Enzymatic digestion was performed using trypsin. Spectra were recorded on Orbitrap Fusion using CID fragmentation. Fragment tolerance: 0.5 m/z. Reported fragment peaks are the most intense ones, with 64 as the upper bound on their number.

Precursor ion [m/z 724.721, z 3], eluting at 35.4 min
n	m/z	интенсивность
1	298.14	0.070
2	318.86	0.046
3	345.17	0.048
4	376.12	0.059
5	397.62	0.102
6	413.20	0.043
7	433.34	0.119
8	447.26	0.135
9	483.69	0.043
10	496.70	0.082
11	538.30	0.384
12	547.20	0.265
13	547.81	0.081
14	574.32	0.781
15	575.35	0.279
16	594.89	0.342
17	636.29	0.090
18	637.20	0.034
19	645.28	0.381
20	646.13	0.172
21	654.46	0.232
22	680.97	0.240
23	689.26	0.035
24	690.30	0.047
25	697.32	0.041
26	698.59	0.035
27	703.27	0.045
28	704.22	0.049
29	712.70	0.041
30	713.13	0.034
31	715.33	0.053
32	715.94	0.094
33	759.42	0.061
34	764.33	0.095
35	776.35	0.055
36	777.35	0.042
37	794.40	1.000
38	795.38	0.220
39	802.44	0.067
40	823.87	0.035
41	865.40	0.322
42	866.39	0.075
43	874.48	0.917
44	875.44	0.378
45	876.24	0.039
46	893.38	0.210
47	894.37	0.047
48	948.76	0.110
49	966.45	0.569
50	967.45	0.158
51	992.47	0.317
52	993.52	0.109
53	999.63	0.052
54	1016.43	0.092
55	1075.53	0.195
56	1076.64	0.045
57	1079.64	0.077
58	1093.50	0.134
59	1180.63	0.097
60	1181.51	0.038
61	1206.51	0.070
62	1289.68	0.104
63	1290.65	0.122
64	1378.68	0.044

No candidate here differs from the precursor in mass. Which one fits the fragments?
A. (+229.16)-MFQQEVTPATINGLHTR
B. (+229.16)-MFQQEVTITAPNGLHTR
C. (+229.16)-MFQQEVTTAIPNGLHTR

The peptide is (+229.16)-MFQQEVTITAPNGLHTR (B). b and y ions that find a matching peak: 11 for A, 19 for B and 14 for C.

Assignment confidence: very strong, 99%
Fragment matches: y7 at 794.40, y9 at 966.45, b9-H2O^2 at 645.28, b8-H2O^2 at 594.89, y8 at 865.40, b6 at 992.47, b7^2 at 547.20, b10-H2O^2 at 680.97, b9^2 at 654.46, b5 at 893.38, b7-H2O at 1075.53, y9 iso1 at 967.45, b5^2 at 447.26, b7 at 1093.50, b9-NH3 at 1290.65, y8^2 at 433.34, b15^2 at 948.76, b6 iso1 at 993.52, b9-H2O at 1289.68, y7^2 at 397.62, y11 at 1180.63, b4 at 764.33, b3 at 636.29, b6^2 at 496.70, y10 at 1079.64, y8 iso1 at 866.39, b8 at 1206.51, y7-H2O at 776.35, b16^2 at 999.63, b5 iso1 at 894.37, b7-H2O iso1 at 1076.64, b10 at 1378.68, y3 at 413.20, y9^2 at 483.69, y6 at 697.32, y11 iso1 at 1181.51, b3 iso1 at 637.20